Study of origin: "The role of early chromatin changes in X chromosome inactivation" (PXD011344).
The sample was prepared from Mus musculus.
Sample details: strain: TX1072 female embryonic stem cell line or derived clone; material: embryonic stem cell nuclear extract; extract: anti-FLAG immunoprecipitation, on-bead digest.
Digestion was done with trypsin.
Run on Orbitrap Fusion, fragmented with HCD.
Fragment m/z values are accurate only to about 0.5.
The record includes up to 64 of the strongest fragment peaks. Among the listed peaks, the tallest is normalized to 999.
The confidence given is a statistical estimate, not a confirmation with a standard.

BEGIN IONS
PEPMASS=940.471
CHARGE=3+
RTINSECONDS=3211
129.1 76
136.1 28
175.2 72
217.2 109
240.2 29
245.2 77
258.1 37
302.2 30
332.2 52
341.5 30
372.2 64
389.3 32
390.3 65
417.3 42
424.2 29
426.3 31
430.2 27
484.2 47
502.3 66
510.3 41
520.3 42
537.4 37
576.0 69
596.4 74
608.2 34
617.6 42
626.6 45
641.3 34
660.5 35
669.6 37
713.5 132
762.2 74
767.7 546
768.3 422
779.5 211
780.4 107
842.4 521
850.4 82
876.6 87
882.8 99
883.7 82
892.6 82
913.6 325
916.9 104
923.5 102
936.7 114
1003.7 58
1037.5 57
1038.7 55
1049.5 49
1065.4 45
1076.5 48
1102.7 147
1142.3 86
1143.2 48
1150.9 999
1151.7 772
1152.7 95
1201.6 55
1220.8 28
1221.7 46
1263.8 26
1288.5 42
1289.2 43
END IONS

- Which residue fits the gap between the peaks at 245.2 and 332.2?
  Difference 87.0, in line with serine (S) (residue mass 87.0).

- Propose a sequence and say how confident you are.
  1) MLSSTPPTQIACAPSAITQAAPHQQNR (prob. 99%)

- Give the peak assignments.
  175.2: y1 | 417.3: y3 | 779.5: y6 | 390.3: y6++ | 850.4: y7 | 1049.5: y9 | 576.0: y10++ | 1263.8: y11 | 882.8: y17++ | 1150.9: y22++ | 767.7: y22+++ | 1288.5: y25++ | 245.2: b2 | 332.2: b3 | 520.3: b5 | 502.3: b5-H2O | 217.2: a2 | 780.4: y6 isotope